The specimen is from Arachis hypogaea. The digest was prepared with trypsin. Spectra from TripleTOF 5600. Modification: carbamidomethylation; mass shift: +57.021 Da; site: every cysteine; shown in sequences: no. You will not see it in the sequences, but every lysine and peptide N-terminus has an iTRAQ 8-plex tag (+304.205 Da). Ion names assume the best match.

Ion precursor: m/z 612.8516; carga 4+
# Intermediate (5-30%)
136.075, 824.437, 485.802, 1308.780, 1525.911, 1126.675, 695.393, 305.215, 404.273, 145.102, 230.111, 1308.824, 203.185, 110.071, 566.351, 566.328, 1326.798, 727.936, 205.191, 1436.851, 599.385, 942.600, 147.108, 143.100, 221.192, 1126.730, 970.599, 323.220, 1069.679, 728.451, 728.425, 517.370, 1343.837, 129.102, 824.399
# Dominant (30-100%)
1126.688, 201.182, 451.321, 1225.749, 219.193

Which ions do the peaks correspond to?
451.321 is y1 +K, 566.351 is y2 +D, 695.393 is y3 +E, 824.437 is y4 +E, 517.370 is b2 +VI, 970.599 is b6, 485.802 is b6(2+), 1069.679 is b7 +V, 1126.688 is b8 +G, 1225.749 is b9 +V, 1326.798 is b10 +T, 727.936 is b11(2+) +Q, 1525.911 is b12 +A, 1308.780 is b10-H2O, 1436.851 is b11-H2O, 305.215 is intact tag

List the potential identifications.
VIRPAEVGVTQAVEEDK 99%

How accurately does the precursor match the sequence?
The error is -2.9 ppm, given a calculated m/z of 612.8534.